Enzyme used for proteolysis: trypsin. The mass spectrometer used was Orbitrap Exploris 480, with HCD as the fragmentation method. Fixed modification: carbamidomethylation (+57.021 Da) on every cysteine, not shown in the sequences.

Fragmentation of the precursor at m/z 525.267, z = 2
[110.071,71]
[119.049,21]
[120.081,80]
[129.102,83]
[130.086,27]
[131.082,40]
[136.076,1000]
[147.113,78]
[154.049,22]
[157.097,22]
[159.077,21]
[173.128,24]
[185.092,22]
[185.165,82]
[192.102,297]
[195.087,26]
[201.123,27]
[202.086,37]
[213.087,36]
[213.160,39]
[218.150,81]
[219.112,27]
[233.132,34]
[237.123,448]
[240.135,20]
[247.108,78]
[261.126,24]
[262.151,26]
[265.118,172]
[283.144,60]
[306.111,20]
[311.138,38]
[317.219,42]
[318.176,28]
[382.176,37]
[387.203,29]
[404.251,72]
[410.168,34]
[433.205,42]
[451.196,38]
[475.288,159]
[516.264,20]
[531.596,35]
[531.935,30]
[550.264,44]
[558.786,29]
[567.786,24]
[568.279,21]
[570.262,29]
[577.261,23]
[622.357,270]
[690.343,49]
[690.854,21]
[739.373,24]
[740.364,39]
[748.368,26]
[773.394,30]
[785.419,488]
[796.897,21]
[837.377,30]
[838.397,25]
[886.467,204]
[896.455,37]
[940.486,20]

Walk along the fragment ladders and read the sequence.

The precursor ion at m/z 525.267 carries charge 2+, so its neutral mass is 1048.519 Da.

The y series goes from the C-terminus, and its starting value is water plus a proton (19.018):
y1 147.113: +128.095 = K
y2 218.150: +71.037 = A
y3 317.219: +99.069 = V
y4 404.251: +87.032 = S
y5 475.288: +71.037 = A
y6 622.357: +147.069 = F
y7 785.419: +163.062 = Y
y8 886.467: +101.048 = T
Whole peptide (MH+) minus the last y ion: 163.06 = Y

Match: YTYFASVAK, calculated mass 1048.523 Da.

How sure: secure, 99%
Fragment annotation: Imm-F 120.08, y1-H2O+ 129.10, y1-NH3+ 130.09, int. AS-CO 131.08, Imm-Y 136.08, y1+ 147.11, int. AS 159.08, y2-NH3+ 201.12, y2+ 218.15, int. FA 219.11, a2+ 237.12, b2-H2O+ 247.11, b2+ 265.12, int. YF-CO 283.14, int. YF 311.14, y3+ 317.22, int. YFA 382.18, y4+ 404.25, b3-H2O+ 410.17, y5+ 475.29, p-H2O++ 516.26, y6+ 622.36, y7+ 785.42, y8+ 886.47